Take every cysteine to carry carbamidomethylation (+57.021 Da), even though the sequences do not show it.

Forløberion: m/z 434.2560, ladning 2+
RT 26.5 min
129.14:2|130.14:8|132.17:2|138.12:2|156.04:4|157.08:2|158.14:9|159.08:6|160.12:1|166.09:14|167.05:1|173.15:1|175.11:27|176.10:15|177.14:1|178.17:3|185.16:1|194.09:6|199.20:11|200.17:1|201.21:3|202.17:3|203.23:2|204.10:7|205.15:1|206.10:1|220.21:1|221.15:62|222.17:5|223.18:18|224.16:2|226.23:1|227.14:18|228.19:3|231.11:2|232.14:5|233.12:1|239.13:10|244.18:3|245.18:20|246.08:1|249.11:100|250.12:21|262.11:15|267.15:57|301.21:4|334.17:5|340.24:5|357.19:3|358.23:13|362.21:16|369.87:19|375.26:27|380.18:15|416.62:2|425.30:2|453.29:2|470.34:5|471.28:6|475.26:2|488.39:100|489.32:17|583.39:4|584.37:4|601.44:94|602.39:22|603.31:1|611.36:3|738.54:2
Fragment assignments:
* 158.14 = y1-NH3
* 175.11 = y1
* 239.13 = a2
* 244.18 = y2-H2O
* 249.11 = b2-H2O
* 262.11 = y2
* 267.15 = b2
* 301.21 = y5++
* 358.23 = y3-NH3
* 362.21 = b3-H2O
* 375.26 = y3
* 380.18 = b3
* 470.34 = y4-H2O
* 471.28 = y4-NH3
* 475.26 = b4-H2O
* 488.39 = y4
* 489.32 = y4 isotope
* 583.39 = y5-H2O
* 601.44 = y5
* 602.39 = y5 isotope
Putative IDs:
1. HELLLSR (moderate, 65%)
2. EHLLLSR (very weak, 30%)
These differ by one swap of neighbours.
Precursor neutral mass: 866.497 Da

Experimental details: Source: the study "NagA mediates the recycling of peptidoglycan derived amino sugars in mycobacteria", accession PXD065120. Sample origin: Mycolicibacterium smegmatis. The enzyme used for digestion was trypsin. The spectra were recorded on Orbitrap Fusion. Fragment tolerance: 0.5 m/z.